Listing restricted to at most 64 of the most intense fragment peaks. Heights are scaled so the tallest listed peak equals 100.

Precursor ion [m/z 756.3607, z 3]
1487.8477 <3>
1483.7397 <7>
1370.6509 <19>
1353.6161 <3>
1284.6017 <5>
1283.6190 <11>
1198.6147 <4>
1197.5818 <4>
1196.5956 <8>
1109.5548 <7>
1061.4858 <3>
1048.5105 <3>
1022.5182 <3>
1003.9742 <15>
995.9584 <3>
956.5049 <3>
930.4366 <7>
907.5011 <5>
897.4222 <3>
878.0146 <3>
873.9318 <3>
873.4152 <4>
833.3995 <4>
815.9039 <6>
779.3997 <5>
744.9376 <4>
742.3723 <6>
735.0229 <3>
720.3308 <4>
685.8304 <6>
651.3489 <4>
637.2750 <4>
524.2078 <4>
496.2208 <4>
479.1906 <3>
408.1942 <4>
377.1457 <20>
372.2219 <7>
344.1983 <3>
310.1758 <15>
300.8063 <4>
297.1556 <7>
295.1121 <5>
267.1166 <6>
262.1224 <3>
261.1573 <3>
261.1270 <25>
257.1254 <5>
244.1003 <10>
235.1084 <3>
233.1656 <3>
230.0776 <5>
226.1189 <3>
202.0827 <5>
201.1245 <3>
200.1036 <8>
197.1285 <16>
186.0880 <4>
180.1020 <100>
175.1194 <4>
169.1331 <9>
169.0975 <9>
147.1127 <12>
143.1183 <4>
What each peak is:
147.1127,y1
197.1285,b2-CH4SO
261.1270,b2
310.1758,y2
344.1983,b3-CH4SO
377.1457,int. FND
408.1942,b3
651.3489,y5
685.8304,y12²⁺
720.3308,b6-CH4SO
735.0229,prec-CH4SO³⁺
742.3723,y13²⁺
779.3997,y6
815.9039,y14²⁺
873.4152,y15²⁺
897.4222,b7
907.5011,y7
930.4366,y16²⁺
1003.9742,y17²⁺
1022.5182,y8
1109.5548,y9
1196.5956,y10
1283.6190,y11
1353.6161,y12-NH3
1370.6509,y12
1483.7397,y13
Candidate: LM[+15.9949]FNDFLSSSSDKQNNLYK
Estimated confidence: 99%
Other contenders: none
Monoisotopic mass: 2266.0576 Da
Precursor error: +1.2 ppm
Backbone bonds with an ion: 15 of 18
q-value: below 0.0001
Protein: Hydroxymethylglutaryl-CoA synthase, mitochondrial (Hmgcs2, P22791)
Species: Rattus norvegicus
Precursor neutral mass: 2266.060 Da
Stretches of unproven order: L1-M2, N15-L17

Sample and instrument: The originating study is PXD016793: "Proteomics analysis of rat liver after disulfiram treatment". Species sampled: Rattus norvegicus. Recorded for this sample: strain: Sprague-Dawley; material: liver; treatment: none (standard diet alone); dose: 0 mg/kg body weight; medium: standard diet; time: 12 weeks. Digested with trypsin. Acquisition details: instrument Q Exactive, fragmentation HCD.